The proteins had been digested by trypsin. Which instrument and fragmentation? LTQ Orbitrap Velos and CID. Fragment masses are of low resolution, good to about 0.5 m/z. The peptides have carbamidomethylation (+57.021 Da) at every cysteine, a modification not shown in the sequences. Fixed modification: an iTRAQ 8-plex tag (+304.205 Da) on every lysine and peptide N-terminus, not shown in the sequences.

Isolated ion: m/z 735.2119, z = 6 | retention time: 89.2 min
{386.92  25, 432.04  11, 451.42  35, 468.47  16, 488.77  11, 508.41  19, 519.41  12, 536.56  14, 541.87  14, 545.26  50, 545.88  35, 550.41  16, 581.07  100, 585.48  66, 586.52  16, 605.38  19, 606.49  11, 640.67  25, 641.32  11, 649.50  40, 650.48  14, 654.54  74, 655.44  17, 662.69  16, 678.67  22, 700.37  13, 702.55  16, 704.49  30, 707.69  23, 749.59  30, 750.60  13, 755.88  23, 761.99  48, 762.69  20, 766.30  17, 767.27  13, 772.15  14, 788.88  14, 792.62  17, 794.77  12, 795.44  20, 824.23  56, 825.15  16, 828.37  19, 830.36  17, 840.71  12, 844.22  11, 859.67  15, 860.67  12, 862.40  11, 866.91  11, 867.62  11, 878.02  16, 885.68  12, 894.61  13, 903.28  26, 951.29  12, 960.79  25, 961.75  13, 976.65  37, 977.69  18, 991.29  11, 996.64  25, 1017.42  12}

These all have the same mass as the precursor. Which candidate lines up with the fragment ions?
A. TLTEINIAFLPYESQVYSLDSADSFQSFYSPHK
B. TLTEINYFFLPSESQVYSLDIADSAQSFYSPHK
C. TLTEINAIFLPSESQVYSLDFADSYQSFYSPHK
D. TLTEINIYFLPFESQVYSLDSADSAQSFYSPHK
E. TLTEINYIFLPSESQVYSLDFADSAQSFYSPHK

(A)

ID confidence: very strong, 99%
Interpreted peaks:
| m/z | ion |
|---|---|
| 451.42 | y1 |
| 585.48 | y7^2 |
| 649.50 | y8^2 |
| 824.23 | y11^2 |
| 761.99 | y17^3 |
| 519.41 | b2 |
| 749.59 | b4 |
| 976.65 | b6 |
| 581.07 | b8^2 |
| 750.60 | b4 M+1 |
| 977.69 | b6 M+1 |